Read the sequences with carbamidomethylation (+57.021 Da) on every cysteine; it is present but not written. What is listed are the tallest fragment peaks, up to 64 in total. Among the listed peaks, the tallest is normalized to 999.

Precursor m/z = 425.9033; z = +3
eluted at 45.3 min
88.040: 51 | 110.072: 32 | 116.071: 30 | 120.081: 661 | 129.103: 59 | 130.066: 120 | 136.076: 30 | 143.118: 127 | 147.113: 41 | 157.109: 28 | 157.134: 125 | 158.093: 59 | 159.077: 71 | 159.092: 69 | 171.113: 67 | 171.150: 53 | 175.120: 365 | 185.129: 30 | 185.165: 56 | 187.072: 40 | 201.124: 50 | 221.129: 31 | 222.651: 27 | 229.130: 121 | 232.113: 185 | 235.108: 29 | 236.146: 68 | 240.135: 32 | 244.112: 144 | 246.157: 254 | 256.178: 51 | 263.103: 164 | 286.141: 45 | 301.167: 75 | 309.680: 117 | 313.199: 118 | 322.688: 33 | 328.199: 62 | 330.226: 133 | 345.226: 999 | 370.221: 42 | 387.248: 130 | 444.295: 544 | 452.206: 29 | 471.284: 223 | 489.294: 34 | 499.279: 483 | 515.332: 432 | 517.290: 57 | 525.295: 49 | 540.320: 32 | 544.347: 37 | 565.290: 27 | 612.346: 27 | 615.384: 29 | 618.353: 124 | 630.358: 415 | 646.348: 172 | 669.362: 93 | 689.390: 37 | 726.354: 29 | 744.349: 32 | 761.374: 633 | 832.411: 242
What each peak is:
- 175.120: y(1)
- 246.157: y(2)
- 345.226: y(3)
- 444.295: y(4)
- 222.651: y(4)²⁺
- 515.332: y(5)
- 630.358: y(6)
- 256.178: b(2)
- 313.199: b(3)
- 499.279: b(4)
- 646.348: b(5)
- 761.374: b(6)
- 832.411: b(7)
- 157.109: y(1)-H2O
- 158.093: y(1)-NH3
- 229.130: y(2)-NH3
- 328.199: y(3)-NH3
- 612.346: y(6)-H2O
- 744.349: b(6)-NH3
- 471.284: a(4)
- 618.353: a(5)
- 143.118: internal-AV-CO
- 159.077: internal-DA-CO
- 171.113: internal-AV
- 187.072: internal-DA
- 235.108: internal-FD-CO
- 263.103: internal-FD
- 286.141: internal-DAV
- 88.040: imm D
- 120.081: imm F
- 159.092: imm W
Candidates:
- RVGWFDAVVAR (prob. 0.99)
PTMs: none
Calculated mass: 1274.6884 Da
Matched intensity: 77%
Cleavages seen: 9 of 10
Neutral mass: 1274.688 Da
Stretches of unproven order: R1-V2

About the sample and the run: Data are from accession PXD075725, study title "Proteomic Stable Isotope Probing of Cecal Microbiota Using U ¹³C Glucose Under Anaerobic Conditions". The protease used was trypsin. Instrument and fragmentation method: Orbitrap Fusion Lumos, HCD.